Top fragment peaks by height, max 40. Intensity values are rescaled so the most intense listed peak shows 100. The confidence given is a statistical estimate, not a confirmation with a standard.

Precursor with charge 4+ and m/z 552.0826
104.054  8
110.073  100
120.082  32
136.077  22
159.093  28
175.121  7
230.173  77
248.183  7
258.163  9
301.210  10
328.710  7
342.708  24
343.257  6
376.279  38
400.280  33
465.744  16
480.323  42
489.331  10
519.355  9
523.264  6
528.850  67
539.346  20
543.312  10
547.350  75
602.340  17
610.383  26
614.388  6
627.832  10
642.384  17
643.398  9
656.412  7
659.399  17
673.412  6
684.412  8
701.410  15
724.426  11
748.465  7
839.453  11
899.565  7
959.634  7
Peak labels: [(376.279, "y1"), (959.634, "y4"), (480.323, "y4(2+)"), (528.850, "y5(2+)"), (610.383, "y6(2+)"), (602.340, "b3"), (701.410, "b4"), (673.412, "a4"), (136.077, "imm(Y)"), (159.093, "imm(W)"), (230.173, "cleaved tag")]
Shortlist:
  EDK[TMT6plex]VWVYPPEK[TMT6plex]K[TMT6plex]: 99%
Modifications: a TMT 6/10/11-plex tag on K3, a TMT 6/10/11-plex tag on K11 and a TMT 6/10/11-plex tag on K12
Elemental formula: C96[13C]12H168N19[15N]3O26
Theoretical neutral mass: 2204.2814 Da
Error: +9.0 ppm
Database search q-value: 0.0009
Observed mass: 2204.301 Da
Residues whose order the peaks leave open: E1-K3, W5-V6, P9-K11

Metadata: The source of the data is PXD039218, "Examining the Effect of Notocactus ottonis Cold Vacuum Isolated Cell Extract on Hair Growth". The sample: organism: Mus musculus; material: skin; treatment: vehicle (propylene glycol, ethanol, water); time: 1 week; fraction: 4. The enzyme used for digestion was trypsin. Fragment spectra were generated by HCD and measured on Q Exactive.